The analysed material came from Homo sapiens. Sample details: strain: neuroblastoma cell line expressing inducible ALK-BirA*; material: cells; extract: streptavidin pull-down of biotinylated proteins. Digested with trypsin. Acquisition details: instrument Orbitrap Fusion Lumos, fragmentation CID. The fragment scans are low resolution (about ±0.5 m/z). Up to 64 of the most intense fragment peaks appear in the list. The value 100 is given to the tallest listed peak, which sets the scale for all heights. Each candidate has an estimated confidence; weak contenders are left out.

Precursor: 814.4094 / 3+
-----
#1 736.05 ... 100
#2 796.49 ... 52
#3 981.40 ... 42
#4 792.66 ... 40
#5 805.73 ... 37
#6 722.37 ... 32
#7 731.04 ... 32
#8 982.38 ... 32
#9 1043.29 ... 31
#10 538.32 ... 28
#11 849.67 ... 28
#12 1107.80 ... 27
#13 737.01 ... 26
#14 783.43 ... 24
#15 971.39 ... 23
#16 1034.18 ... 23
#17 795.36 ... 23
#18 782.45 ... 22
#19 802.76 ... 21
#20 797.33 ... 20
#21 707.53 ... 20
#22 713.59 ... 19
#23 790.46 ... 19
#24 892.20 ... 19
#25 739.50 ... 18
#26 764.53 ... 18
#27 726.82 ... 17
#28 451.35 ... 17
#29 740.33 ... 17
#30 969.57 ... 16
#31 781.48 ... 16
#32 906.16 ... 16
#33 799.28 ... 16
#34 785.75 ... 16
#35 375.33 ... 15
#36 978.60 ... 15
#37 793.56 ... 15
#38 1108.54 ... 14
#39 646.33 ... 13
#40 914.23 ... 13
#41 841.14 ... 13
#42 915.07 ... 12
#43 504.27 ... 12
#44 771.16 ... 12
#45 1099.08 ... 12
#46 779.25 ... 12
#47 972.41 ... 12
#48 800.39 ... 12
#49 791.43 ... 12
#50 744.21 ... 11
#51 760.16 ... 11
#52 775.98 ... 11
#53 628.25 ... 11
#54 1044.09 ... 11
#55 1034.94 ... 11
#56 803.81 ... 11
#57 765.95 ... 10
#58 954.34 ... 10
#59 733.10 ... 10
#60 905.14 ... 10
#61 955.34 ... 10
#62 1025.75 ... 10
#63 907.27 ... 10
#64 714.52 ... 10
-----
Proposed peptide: NLEEEENLGK[+304.2071]GEYQESLR - high
Formula: C97[13C]7H166N26[15N]2O39 | Theoretical neutral mass: 2440.2043 Da | Precursor mass error: +0.9 ppm | Share of listed intensity explained: 42% | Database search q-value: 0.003
Explained peaks: 375.33 y3 +SLR, 504.27 y4 +E, 795.36 y6 +YQ, 981.40 y8 +GE, 707.53 y9++ +K[+304.2071], 736.05 y10++ +G, 792.66 y11++ +L, 849.67 y12++ +N, 914.23 y13++ +E, 978.60 y14++ +E, 1043.29 y15++ +E, 1107.80 y16++ +E, 744.21 b6, 971.39 b8 +NL, 731.04 b10++ +GK[+304.2071], 954.34 b8-NH3, 969.57 b14++ or y14-H2O++, 1034.18 b15++ or y15-H2O++, 972.41 b8 isotope, 982.38 y8 isotope